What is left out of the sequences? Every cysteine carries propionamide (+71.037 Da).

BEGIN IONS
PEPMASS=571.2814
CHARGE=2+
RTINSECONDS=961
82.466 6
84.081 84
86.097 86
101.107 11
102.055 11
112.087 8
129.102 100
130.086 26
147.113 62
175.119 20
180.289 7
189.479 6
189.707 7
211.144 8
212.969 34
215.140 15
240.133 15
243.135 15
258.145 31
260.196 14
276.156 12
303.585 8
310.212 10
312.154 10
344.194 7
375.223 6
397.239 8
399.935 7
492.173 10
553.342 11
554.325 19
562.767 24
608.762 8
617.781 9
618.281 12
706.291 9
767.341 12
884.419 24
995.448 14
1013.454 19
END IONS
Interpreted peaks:
mz,ion
147.113,y1
276.156,y2
375.223,y3
884.419,y8
1013.454,y9
258.145,b2
767.341,b7
995.448,b9
129.102,y1-H2O
130.086,y1-NH3
240.133,b2-H2O
101.107,a1
562.767,p-NH3^2+
84.081,imm. K-NH3
102.055,imm. E
Ranking:
  KEGM[Dioxidation]AAFVEK: 85%
PTMs: dioxidation on M4
Molecular formula: C49H80N12O17S
Calculated mass: 1140.5485 Da
Cleavages seen: 5 of 9
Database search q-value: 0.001
Taxon: Bos taurus
Neutral mass: 1140.548 Da
Stretches of unproven order: G3-F7

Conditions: The origin of the sample is Bos taurus. The sample: strain: German Holstein; material: kidney cortex and medulla; medium: total mixed ration, 15% crude protein. Peptides were generated by digestion with trypsin. MS used: Q Exactive HF.